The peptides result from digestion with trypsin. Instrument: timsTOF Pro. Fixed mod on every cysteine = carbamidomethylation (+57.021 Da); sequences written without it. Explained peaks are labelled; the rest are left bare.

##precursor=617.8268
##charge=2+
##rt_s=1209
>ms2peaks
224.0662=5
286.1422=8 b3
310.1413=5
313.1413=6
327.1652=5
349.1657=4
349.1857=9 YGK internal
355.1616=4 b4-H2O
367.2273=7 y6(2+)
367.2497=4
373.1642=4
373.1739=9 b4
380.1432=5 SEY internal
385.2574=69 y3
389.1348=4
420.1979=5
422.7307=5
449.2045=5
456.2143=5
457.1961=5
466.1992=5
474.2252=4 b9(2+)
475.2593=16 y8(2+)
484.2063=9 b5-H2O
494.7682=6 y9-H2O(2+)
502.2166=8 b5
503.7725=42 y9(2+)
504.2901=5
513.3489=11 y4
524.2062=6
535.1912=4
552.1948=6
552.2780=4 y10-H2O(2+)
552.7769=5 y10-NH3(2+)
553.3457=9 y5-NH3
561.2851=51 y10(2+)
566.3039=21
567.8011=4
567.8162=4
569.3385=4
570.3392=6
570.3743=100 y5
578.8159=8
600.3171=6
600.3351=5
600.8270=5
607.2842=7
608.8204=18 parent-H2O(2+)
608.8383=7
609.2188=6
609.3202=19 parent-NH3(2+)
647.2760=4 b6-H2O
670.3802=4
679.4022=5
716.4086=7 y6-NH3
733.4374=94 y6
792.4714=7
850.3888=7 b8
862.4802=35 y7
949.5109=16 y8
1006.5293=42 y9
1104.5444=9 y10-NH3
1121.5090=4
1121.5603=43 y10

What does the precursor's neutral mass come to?
The calculation (m/z − 1.00728) × 2 returns 1233.639 Da.

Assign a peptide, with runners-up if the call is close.
LDGSEYGKPIR, firm